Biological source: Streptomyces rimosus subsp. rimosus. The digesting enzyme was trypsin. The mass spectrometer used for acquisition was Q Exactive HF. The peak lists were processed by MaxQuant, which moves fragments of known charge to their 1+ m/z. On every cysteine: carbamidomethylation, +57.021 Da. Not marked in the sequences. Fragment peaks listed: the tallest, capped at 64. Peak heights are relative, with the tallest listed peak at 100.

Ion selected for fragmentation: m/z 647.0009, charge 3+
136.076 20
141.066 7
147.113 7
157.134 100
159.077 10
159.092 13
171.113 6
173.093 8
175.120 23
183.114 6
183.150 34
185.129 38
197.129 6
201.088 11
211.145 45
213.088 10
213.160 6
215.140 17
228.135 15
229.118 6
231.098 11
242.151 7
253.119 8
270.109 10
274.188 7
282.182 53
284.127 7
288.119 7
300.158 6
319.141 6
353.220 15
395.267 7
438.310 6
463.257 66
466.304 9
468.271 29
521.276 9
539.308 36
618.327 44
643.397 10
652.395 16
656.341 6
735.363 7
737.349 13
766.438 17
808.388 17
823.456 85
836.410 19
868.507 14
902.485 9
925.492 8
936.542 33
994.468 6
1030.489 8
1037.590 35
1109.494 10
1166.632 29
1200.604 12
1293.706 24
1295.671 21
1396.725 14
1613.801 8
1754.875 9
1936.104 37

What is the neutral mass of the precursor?
Applying (m/z − 1.00728) × 3 yields 1937.981 Da.

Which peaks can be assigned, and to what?
175.120 [y1], 274.188 [y2], 468.271 [y4], 539.308 [y5], 652.395 [y6], 766.438 [y7], 823.456 [y8], 936.542 [y9], 1037.590 [y10], 1166.632 [y11], 1295.671 [y12], 1396.725 [y13], 1754.875 [y17], 185.129 [b2], 242.151 [b3], 157.134 [a2], 141.066 [internal GT-H2O], 159.077 [internal GT], 171.113 [internal IG], 173.093 [internal AT], 197.129 [internal TL-H2O], 201.088 [internal EA], 213.088 [internal TE-H2O], 215.140 [internal TL], 228.135 [internal NL], 231.098 [internal TE], 270.109 [internal GTE-H2O], 288.119 [internal GTE]

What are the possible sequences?
AIGTEATEETLGNLAGHVR
How sure: secure

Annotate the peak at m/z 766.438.
m/z 766.438: y7, the last 7 residues (NLAGHVR), charge 1+.

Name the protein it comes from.
Nucleic acid/nucleotide deaminase of polymorphic system toxin (SRIMR7_10590, A0ABY3YZ05), residues 318 to 336.